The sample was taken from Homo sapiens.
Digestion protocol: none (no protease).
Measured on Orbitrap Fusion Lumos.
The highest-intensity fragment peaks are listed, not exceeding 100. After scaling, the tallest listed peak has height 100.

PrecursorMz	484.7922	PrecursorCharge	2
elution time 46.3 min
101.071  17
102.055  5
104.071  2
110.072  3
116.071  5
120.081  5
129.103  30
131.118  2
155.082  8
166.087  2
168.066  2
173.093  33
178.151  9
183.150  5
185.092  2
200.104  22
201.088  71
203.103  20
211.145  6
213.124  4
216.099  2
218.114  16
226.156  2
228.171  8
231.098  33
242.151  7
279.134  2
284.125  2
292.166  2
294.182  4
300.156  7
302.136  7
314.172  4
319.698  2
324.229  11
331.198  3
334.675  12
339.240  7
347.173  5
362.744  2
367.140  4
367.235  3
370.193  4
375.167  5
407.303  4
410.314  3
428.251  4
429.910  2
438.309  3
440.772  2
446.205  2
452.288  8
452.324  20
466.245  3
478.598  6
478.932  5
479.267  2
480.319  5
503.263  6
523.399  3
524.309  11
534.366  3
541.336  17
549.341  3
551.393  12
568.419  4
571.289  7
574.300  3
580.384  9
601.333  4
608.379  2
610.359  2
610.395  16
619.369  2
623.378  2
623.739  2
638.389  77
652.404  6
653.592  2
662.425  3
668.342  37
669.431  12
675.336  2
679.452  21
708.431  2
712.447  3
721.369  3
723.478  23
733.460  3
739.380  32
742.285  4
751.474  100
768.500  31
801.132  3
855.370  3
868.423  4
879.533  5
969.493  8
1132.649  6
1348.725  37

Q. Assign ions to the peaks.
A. 218.11 [y_2 +QA]; 331.20 [y_3 +L]; 541.34 [y_5 +PI]; 669.43 [y_6 +K]; 768.50 [y_7 +V]; 201.09 [b_2 +AE]; 300.16 [b_3 +V]; 428.25 [b_4 +K]; 638.39 [b_6 +PI]; 319.70 [b_6^2+]; 751.47 [b_7 +L]; 879.53 [b_8 +Q]; 200.10 [y_2-H2O]; 314.17 [y_3-NH3]; 524.31 [y_5-NH3]; 652.40 [y_6-NH3]; 733.46 [b_7-H2O]; 367.24 [b_7-H2O^2+]; 173.09 [a_2]; 610.40 [a_6]; 723.48 [a_7]; 183.15 [int. PI-CO]; 211.15 [int. PI]; 226.16 [int. KP]; 228.17 [int. VK]; 242.15 [int. LQ]; 324.23 [int. PIL]; 339.24 [int. KPI]; 438.31 [int. VKPI]; 452.29 [int. PILQ]; 452.32 [int. KPIL]; 101.07 [imm(Q)]; 102.06 [imm(E)]

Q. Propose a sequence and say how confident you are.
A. AEVKPILQA (prob. 99%)

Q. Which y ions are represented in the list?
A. y2, y3, y5, y6 and y7.